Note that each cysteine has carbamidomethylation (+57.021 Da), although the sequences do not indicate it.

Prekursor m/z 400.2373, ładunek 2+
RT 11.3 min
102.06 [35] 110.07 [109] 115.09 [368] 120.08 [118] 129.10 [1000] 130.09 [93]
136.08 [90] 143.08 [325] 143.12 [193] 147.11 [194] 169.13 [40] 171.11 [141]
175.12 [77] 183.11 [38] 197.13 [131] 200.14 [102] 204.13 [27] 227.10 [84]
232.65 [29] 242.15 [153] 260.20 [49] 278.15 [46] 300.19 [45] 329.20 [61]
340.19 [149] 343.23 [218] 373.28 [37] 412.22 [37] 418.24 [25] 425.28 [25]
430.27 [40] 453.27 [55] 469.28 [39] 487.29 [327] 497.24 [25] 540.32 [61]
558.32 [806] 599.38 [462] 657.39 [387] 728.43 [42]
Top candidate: AAVAGSPVK
P(correct): 0.99
Lower-ranked matches: none found
Precursor error: +0.1 ppm
Peak annotations:
102.06 [35] [unknown] 110.07 [109] [unknown] 115.09 [368] [a2] 120.08 [118] [unknown] 129.10 [1000] [y1-18] 130.09 [93] [y1-17]
136.08 [90] [unknown] 143.08 [325] [b2] 143.12 [193] [int. AV-28] 147.11 [194] [y1] 169.13 [40] [int. PV-28] 171.11 [141] [int. AV]
175.12 [77] [unknown] 183.11 [38] [unknown] 197.13 [131] [int. PV] 200.14 [102] [unknown] 204.13 [27] [unknown] 227.10 [84] [unknown]
232.65 [29] [unknown] 242.15 [153] [b3] 260.20 [49] [unknown] 278.15 [46] [unknown] 300.19 [45] [unknown] 329.20 [61] [y7^2]
340.19 [149] [unknown] 343.23 [218] [y3] 373.28 [37] [unknown] 412.22 [37] [unknown] 418.24 [25] [unknown] 425.28 [25] [unknown]
430.27 [40] [y4] 453.27 [55] [unknown] 469.28 [39] [y5-18] 487.29 [327] [y5] 497.24 [25] [unknown] 540.32 [61] [y6-18]
558.32 [806] [y6] 599.38 [462] [unknown] 657.39 [387] [y7] 728.43 [42] [y8]

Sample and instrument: The peptides result from digestion with trypsin. Fragmentation: HCD; instrument: Orbitrap Exploris 480.